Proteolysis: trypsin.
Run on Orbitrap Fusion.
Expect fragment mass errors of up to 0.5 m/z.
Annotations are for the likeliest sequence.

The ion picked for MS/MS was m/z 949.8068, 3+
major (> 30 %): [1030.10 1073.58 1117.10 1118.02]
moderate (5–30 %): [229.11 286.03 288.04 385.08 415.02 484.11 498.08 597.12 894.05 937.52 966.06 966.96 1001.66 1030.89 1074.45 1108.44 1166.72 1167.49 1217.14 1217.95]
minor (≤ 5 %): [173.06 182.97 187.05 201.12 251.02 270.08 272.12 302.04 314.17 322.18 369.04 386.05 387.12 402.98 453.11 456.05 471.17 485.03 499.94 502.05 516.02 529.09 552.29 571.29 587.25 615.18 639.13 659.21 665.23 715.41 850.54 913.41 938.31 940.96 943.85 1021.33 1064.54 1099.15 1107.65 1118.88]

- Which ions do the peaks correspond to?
  272.12 -> y2; 715.41 -> y14^2; 850.54 -> y18^2; 894.05 -> y19^2; 937.52 -> y20^2; 966.06 -> y21^2; 1001.66 -> y22^2; 1030.10 -> y23^2; 1073.58 -> y24^2; 1117.10 -> y25^2; 1166.72 -> y26^2; 1217.14 -> y27^2; 229.11 -> b2; 286.03 -> b3; 415.02 -> b4; 516.02 -> b5; 615.18 -> b6; 498.08 -> b5-18; 597.12 -> b6-18; 201.12 -> a2

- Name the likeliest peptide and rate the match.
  {"LDGETVSSGAGSSGGGVLSSSGSAPTTLRPR": "near certain"}

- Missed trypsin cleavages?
  None.

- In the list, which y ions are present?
  y2, y14, y18, y19, y20, y21, y22, y23, y24, y25, y26 and y27.

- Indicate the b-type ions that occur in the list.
  b2, b3, b4, b5 and b6.

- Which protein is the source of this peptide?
  Transcription initiation factor TFIID subunit 4 (Taf4, P47825, Drosophila melanogaster), residues 860 to 890.